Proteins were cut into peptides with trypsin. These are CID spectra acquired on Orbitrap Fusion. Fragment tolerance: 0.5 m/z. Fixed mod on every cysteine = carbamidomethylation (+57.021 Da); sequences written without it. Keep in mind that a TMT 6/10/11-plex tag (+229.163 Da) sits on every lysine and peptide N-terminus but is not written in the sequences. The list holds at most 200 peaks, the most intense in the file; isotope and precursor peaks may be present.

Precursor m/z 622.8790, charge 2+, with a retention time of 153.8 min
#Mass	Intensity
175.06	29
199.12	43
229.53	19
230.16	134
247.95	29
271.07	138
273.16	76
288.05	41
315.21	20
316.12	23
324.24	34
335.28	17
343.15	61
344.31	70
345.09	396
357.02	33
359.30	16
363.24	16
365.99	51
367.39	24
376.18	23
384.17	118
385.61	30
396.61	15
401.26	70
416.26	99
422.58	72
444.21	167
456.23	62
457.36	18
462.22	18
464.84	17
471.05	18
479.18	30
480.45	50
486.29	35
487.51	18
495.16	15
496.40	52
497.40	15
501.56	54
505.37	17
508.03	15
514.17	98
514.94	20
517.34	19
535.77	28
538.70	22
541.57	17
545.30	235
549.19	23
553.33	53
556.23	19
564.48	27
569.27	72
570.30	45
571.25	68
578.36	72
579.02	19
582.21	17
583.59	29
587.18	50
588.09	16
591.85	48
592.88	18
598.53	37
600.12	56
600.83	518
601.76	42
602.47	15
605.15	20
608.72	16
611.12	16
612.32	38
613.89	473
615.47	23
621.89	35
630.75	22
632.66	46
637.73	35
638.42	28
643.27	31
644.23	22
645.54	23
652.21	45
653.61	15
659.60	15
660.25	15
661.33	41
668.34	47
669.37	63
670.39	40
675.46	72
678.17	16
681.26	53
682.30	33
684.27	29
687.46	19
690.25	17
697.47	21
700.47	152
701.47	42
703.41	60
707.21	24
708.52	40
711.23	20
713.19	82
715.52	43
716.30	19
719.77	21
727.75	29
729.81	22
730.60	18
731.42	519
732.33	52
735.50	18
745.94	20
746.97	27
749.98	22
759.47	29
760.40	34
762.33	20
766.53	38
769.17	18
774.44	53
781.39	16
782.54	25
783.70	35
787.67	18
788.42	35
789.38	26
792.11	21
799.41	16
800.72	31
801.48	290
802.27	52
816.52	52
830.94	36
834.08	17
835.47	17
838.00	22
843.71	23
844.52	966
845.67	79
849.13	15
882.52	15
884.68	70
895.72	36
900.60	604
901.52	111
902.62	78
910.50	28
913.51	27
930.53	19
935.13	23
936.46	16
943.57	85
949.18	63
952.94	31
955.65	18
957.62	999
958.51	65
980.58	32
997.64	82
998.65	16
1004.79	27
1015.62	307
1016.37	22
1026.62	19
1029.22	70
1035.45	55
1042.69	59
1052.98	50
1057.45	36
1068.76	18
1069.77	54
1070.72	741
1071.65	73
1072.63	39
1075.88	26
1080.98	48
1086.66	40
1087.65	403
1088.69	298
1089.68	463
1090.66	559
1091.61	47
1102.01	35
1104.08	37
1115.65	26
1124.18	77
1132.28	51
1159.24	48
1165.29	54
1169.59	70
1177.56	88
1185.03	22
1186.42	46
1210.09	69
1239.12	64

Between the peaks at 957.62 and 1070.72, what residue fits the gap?
Subtraction gives 113.10, which matches the residue mass of leucine or isoleucine (L/I) (113.08).

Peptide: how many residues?
8 residues in total.

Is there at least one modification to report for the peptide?
None to report.

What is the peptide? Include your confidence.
{"DVTWILLR": "99%"}

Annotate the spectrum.
y1	175.06
y3	401.26
y5	700.47
y6	801.48
y7	900.60
b1	345.09
b2	444.21
b3	545.30
b4	731.42
b5	844.52
b6	957.62
b7	1070.72
a2	416.26
prec-H2O++	613.89
y5 M+1	701.47
b4 M+1	732.33
b5 M+1	845.67
y7 M+1	901.52
b6 M+1	958.51
b7 M+1	1071.65

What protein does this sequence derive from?
Vascular endothelial growth factor receptor 1 (FLT1, P17948), residues 586 to 593.